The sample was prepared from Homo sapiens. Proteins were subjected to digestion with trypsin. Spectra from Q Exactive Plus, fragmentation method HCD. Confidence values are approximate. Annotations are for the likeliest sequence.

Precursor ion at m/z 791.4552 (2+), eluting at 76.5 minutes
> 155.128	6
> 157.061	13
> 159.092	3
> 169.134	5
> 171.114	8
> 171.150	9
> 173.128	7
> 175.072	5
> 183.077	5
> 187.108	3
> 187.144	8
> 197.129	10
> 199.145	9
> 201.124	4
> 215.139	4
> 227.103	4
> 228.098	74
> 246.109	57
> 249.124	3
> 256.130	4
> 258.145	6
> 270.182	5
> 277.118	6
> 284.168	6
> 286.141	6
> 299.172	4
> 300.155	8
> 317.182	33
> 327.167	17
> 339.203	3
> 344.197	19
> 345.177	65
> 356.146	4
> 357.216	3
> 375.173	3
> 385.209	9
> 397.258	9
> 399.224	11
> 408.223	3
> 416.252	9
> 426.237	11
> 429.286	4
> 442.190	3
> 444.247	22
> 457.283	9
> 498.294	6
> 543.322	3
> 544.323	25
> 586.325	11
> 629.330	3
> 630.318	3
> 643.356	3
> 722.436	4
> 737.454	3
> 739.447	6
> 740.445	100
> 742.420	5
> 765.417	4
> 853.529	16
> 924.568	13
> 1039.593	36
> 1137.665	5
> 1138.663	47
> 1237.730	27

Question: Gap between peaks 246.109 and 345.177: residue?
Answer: The gap is 99.068, which matches valine (V), residue mass 99.068.

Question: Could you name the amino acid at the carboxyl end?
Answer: Lysine (K).

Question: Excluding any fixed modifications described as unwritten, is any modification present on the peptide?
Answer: Yes. Modification entry: a heavy SILAC label on K15.

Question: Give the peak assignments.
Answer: {"155.128": "y1 +K(+8)", "284.168": "y2 +E", "397.258": "y3 +L", "544.323": "y4 +F", "740.445": "y6 +PV", "853.529": "y7 +I", "924.568": "y8 +A", "1039.593": "y9 +D", "1138.663": "y10 +V", "1237.730": "y11 +V", "175.072": "b2 +SS", "246.109": "b3 +A", "345.177": "b4 +V", "444.247": "b5 +V", "722.436": "y6-H2O", "157.061": "b2-H2O", "228.098": "b3-H2O", "327.167": "b4-H2O", "426.237": "b5-H2O", "317.182": "a4", "416.252": "a5", "169.134": "int. PV-CO", "171.114": "int. AV", "171.150": "int. VV-CO", "197.129": "int. PV", "199.145": "int. VV", "258.145": "int. SAV", "270.182": "int. AVV", "286.141": "int. VDA", "300.155": "int. DAI", "344.197": "int. PVF", "357.216": "int. SAVV", "385.209": "int. VVDA", "399.224": "int. VDAI", "457.283": "int. IPVF", "586.325": "int. PVFLE"}

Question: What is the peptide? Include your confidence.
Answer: SSAVVVDAIPVFLEK(+8) [near certain]

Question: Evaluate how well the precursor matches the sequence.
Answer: Theoretical m/z = 791.4525, thus error = +3.4 ppm.